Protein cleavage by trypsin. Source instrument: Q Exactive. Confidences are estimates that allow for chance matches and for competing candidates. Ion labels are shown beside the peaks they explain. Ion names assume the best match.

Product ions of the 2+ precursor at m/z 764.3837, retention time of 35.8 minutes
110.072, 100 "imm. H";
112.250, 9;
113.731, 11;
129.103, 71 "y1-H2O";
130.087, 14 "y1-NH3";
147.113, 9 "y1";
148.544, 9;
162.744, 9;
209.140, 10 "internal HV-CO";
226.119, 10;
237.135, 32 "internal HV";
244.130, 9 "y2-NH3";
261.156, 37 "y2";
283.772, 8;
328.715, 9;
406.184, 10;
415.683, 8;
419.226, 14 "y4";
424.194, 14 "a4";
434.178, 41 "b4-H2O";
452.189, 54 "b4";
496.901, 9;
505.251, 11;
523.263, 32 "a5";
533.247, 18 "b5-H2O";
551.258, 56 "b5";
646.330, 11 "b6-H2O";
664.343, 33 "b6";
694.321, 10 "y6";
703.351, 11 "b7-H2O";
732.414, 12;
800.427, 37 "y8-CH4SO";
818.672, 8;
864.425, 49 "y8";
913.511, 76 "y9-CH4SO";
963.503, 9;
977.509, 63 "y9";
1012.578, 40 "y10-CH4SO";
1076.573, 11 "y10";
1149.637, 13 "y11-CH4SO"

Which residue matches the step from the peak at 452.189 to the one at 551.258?
Here the gap is 99.069, a match for valine (V) with its residue mass of 99.068.

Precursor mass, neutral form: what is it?
(m/z − 1.00728) × 2 = 1526.753 Da.

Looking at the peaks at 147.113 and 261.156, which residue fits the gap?
The residue matching the gap of 114.043 is asparagine (N), residue mass 114.043.

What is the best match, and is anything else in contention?
1. EGQHVIGLQM(+15.99)GTNK (secure)

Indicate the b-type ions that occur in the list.
b4, b5 and b6.

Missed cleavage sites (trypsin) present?
There are none.

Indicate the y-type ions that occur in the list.
y1, y2, y4, y6, y8, y9 and y10.